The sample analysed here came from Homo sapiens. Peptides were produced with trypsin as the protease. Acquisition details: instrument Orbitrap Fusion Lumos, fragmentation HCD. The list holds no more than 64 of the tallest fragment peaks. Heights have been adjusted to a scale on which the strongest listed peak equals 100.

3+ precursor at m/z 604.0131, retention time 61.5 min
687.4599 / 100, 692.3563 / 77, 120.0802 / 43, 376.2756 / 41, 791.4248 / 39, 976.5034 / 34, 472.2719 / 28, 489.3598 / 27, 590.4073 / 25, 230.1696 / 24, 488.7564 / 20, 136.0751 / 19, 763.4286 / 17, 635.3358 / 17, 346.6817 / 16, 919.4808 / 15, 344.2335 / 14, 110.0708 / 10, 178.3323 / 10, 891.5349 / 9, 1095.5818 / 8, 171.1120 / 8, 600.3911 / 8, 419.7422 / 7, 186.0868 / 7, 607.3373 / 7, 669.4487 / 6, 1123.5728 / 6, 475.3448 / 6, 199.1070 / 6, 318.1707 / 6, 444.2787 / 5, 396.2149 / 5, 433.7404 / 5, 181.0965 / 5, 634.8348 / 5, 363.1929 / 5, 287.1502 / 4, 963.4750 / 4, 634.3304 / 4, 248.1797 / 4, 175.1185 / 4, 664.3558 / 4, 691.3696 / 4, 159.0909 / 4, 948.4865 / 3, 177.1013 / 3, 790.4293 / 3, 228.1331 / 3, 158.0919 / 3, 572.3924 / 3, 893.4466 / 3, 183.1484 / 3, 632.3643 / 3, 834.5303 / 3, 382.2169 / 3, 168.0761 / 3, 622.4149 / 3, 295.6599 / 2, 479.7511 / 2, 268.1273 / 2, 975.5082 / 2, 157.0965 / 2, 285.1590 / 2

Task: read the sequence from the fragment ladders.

With m/z 604.0131 and charge 3+, the precursor has a neutral mass of 1809.017 Da.

y series, reading in from the C-terminus, initial value water plus a proton (19.018):
y1 376.2756: +357.2578 = K(+229.16)
y2 489.3598: +113.0842 = L/I
y3 590.4073: +101.0475 = T
y4 687.4599: +97.0526 = P
y5 834.5303: +147.0704 = F
Step from the final y ion to the whole peptide (MH+): 975.49 = an unassigned stretch

The b series goes from the N-terminus, and its starting value is a proton (1.007):
b(n) 472.2719: +471.2646 = possibly N + Q, after taking off the terminal +229.16 (order not shown)
b(n) 635.3358: +163.0639 = Y
b(n) 692.3563: +57.0205 = G
b(n) 791.4248: +99.0685 = V
b(n) 919.4808: +128.0560 = Q
b(n) 976.5034: +57.0226 = G
b(n) 1123.5728: +147.0694 = F

So far the sequence reads [471.2646]YGVQGFPTLK[+229.1629], with masses in place of the unread parts. L = Leu or Ile.

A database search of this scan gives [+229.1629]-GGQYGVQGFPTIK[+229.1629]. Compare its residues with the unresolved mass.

471.2646 = [+229.1629]-GGQ (calculated 471.264)
Total: 1809.019 Da calculated, 1809.017 Da from the precursor.

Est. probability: 99%
Assignments: immonium F = 120.0802; immonium Y = 136.0751; internal GV = 157.0965; internal GQ-CO = 158.0919; internal PT-CO = 171.1120; internal PT-H2O = 181.0965; internal GQ = 186.0868; internal PT = 199.1070; internal VQ = 228.1331; intact tag = 230.1696; y4^2 = 344.2335; y1 = 376.2756; a3 = 444.2787; b3 = 472.2719; y2 = 489.3598; y3-H2O = 572.3924; y3 = 590.4073; a4 = 607.3373; b4 = 635.3358; y4-H2O = 669.4487; y4 = 687.4599; b5 = 692.3563; a6 = 763.4286; b6 = 791.4248; y5 = 834.5303; b7 = 919.4808; b8 = 976.5034; a9 = 1095.5818; b9 = 1123.5728